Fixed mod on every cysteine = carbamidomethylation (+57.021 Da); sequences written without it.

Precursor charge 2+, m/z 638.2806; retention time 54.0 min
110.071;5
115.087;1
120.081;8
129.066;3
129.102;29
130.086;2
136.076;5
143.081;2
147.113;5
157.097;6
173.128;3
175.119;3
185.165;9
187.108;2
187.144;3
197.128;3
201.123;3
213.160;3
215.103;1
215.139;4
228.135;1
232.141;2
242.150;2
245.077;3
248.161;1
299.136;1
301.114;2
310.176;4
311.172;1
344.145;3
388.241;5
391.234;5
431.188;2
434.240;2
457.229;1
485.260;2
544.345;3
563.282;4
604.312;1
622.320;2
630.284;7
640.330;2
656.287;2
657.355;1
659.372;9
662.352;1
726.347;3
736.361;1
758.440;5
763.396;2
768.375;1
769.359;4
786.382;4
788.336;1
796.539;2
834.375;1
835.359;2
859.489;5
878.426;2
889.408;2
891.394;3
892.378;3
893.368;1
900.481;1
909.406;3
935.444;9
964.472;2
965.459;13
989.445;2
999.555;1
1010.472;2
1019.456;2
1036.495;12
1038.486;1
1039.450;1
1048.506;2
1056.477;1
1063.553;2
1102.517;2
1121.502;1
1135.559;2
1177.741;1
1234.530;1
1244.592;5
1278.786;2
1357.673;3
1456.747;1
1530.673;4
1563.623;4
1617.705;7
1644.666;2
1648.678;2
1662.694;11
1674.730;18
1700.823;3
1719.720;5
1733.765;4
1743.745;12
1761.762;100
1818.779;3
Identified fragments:
mz,ion
147.113,y1
248.161,y2
434.240,y3
563.282,y4
726.347,y5
889.408,y6
129.066,b2
129.102,y1-18
130.086,y1-17
136.076,immonium Y
Call: GAEEYYEWTK
ID confidence: high
Other contenders: nothing close
Precursor mass error: +0.9 ppm
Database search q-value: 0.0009
Order taken from the database: G1-A2
Probably co-isolated: LVDEVIAAHPQSVEDYK (3+, m/z 638.33): b2 213.160, y2 310.176, b4 457.229, y8 965.459, y9 1102.517, y11 1244.592, y12 1357.673, y13 1456.747, y15 1700.823

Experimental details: The proteins underwent trypsin digestion. Analysis was carried out on Orbitrap Exploris 480.